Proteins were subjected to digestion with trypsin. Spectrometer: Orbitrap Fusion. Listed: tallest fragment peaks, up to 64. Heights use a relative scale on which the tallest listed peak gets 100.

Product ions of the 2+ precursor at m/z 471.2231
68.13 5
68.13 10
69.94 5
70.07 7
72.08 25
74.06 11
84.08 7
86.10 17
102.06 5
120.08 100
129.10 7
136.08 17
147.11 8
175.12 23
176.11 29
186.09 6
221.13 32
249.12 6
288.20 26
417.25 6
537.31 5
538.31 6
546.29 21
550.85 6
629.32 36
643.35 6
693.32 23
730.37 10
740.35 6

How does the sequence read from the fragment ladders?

Precursor m/z 471.2231 at 2+ works out to 940.432 Da neutral mass.

The y series is read from the C-terminus and starts from water plus a proton (19.018):
y1 175.12: +156.10 = R
y2 288.20: +113.08 = L/I
y3 417.25: +129.05 = E
y4 546.29: +129.04 = E
y5 693.32: +147.03 = M(+15.99)
The last y ion falls 248.12 short of MH+, which corresponds to a gap (could be F + T, in either order)

That gives (248.12 Da)M[Oxidation]EELR; these steps do not settle the rest. Leu and Ile weigh the same, so both are written L.

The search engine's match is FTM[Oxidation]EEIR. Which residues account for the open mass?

Gap 248.12 -> FT (248.116)
Peptide mass: 940.432 Da (calculated).

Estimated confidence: 99%
Assignments: [(120.08, "Imm-F"), (629.32, "y5-CH4SO"), (221.13, "a2"), (288.20, "y2"), (693.32, "y5"), (175.12, "y1"), (546.29, "y4"), (86.10, "Imm-L/I"), (74.06, "Imm-T"), (730.37, "y6-CH4SO"), (249.12, "b2"), (417.25, "y3"), (102.06, "Imm-E")]